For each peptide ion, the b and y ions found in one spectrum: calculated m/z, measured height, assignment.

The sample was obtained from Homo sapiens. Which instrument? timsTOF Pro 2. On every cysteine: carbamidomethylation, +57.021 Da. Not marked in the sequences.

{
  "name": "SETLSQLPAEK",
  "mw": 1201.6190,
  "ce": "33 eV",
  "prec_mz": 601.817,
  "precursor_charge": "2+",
  "data": [[276.16,1.00,"y2"],[518.25,0.94,"b5"],[557.33,0.85,"y5"],[444.25,0.74,"y4"],[217.08,0.70,"b2"],[772.42,0.67,"y7"],[885.50,0.65,"y8"],[685.39,0.57,"y6"],[986.55,0.54,"y9"],[759.39,0.29,"b7"]]
}

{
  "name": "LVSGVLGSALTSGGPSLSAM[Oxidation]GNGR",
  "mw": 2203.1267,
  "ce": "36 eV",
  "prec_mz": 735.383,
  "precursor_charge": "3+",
  "data": [[1005.48,1.00,"y10"],[998.59,0.96,"b11"],[821.39,0.74,"y8"],[621.28,0.72,"y6"],[897.54,0.62,"b10"],[784.46,0.60,"b9"],[1142.64,0.51,"b13"],[569.37,0.46,"b6"],[300.19,0.42,"b3"],[713.42,0.32,"b8"],[456.28,0.18,"b5"]]
}

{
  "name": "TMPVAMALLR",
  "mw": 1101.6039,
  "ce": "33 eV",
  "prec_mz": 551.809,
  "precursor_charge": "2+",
  "data": [[603.36,1.00,"y5"],[674.40,0.78,"y6"],[472.32,0.67,"y4"],[773.47,0.66,"y7"],[870.52,0.49,"y8"]]
}

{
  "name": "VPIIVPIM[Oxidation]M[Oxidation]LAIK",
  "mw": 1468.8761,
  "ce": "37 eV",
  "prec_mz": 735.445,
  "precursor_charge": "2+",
  "data": [[423.30,1.00,"b4"],[1047.59,0.69,"y9"],[522.36,0.56,"b5"],[948.53,0.56,"y8"],[738.39,0.45,"y6"],[310.21,0.35,"b3"],[1273.76,0.35,"y11"],[732.50,0.25,"b7"]]
}

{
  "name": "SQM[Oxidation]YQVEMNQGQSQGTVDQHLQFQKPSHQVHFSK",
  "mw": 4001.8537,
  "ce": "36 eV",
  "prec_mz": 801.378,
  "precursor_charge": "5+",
  "data": [[753.32,1.00,"b6"],[654.26,0.87,"b5"],[526.20,0.71,"b4"],[1282.14,0.64,"y22++"],[1013.41,0.59,"b8"],[882.37,0.46,"b7"],[1469.76,0.41,"y12"],[617.34,0.22,"y5"]]
}

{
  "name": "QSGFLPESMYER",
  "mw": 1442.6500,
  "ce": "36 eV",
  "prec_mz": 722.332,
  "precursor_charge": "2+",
  "data": [[304.16,1.00,"y2"],[911.39,0.82,"y7"],[420.19,0.73,"b4"],[685.30,0.70,"y5"],[533.27,0.70,"b5"],[1024.48,0.63,"y8"],[598.27,0.43,"y4"],[814.34,0.38,"y6"],[467.22,0.25,"y3"],[1228.57,0.06,"y10"]]
}

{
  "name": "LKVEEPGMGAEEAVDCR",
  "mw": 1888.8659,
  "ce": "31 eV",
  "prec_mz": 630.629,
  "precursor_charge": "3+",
  "data": [[549.24,1.00,"y4"],[749.32,0.92,"y6"],[620.28,0.51,"y5"],[646.27,0.48,"y12++"],[671.32,0.38,"b13++"],[571.28,0.35,"b11++"],[335.15,0.34,"y2"],[878.37,0.34,"y7"],[310.64,0.33,"y5++"],[753.41,0.33,"b7"],[599.34,0.32,"b5"],[348.70,0.27,"b6++"],[635.80,0.27,"b12++"],[377.21,0.25,"b7++"],[884.45,0.24,"b8"],[439.69,0.21,"y7++"],[775.32,0.20,"y14++"],[470.30,0.19,"b4"],[450.18,0.18,"y3"],[242.19,0.17,"b2"],[503.72,0.17,"y9++"],[341.25,0.17,"b3"],[506.76,0.16,"b10++"],[1012.51,0.14,"b10"],[696.39,0.14,"b6"],[941.48,0.14,"b9"],[778.37,0.11,"b15++"],[949.40,0.11,"y8"],[1194.49,0.10,"y11"],[858.38,0.09,"b16++"],[1006.43,0.08,"y9"],[471.24,0.08,"b9++"],[1141.56,0.07,"b11"],[1341.64,0.07,"b13"],[1270.60,0.06,"b12"]]
}

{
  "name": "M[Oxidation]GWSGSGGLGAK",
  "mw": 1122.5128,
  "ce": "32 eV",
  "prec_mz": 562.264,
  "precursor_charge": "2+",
  "data": [[733.38,1.00,"y9"],[391.14,0.65,"b3"],[502.30,0.50,"y6"],[646.35,0.41,"y8"],[976.48,0.22,"y11"],[977.41,0.21,"b11"],[589.33,0.20,"y7"],[919.46,0.20,"y10"],[388.26,0.20,"y4"],[535.20,0.19,"b5"],[849.36,0.18,"b9"],[445.28,0.16,"y5"],[736.27,0.15,"b8"],[679.25,0.13,"b7"],[478.18,0.10,"b4"]]
}

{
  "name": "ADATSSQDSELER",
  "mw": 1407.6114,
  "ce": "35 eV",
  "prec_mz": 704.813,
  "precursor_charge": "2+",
  "data": [[533.22,1.00,"b6"],[446.19,0.81,"b5"],[1050.47,0.77,"y9"],[546.29,0.72,"y4"],[633.32,0.70,"y5"],[661.28,0.65,"b7"],[1105.46,0.62,"b11"],[963.44,0.57,"y8"],[876.41,0.53,"y7"],[748.35,0.46,"y6"],[992.38,0.14,"b10"]]
}